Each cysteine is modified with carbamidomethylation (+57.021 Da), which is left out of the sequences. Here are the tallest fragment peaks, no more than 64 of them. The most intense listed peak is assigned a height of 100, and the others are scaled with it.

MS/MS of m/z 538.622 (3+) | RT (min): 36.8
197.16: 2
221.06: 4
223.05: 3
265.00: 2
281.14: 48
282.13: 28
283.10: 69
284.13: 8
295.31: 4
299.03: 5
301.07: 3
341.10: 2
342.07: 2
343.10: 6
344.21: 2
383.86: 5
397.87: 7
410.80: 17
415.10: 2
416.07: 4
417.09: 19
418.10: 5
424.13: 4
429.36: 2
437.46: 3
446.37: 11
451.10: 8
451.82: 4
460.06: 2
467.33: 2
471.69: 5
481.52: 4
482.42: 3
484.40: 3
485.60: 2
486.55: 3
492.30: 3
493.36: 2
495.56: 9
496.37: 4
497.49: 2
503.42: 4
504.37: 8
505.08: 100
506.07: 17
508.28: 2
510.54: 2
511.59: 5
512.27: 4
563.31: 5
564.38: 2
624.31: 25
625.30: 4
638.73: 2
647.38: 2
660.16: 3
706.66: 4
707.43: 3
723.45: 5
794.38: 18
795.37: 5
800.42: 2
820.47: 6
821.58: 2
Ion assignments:
295.31  y2 +NR[+6.0201]
424.13  y3 +E
624.31  y5 +VT
723.45  y6 +V
820.47  y7 +P
410.80  y7(2+)
505.08  y13(3+)
647.38  b6
794.38  b7 +F
446.37  b8(2+) +P
495.56  b9(2+) +V
625.30  y5 isotope
795.37  b7 isotope
821.58  y7 isotope
Top candidate: TTVHHAFPVVTENR[+6.0201] (high, 99%)
PTMs: a heavy SILAC label on R14
Elemental formula: C65[13C]6H110N22O21
Explained intensity: 39%
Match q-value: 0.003
Organism: Homo sapiens
Observed mass: 1612.844 Da
Stretches of unproven order: T2-A6, V10-T11, N13-R14

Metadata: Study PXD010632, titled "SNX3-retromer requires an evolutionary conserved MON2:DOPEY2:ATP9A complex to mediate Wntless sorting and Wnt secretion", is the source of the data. The biological material was derived from Homo sapiens. Experimental condition: strain: RPE-1; material: cell lysate; extract: GFP nanotrap immunoprecipitation; silac channels: GFP (light), GFP-SNX3 (medium), GFP-SNX12 (heavy). Digestion protease: trypsin. Peptides were fragmented with CID and the spectra were recorded on LTQ Orbitrap Velos. Fragment m/z values are accurate only to about 0.5.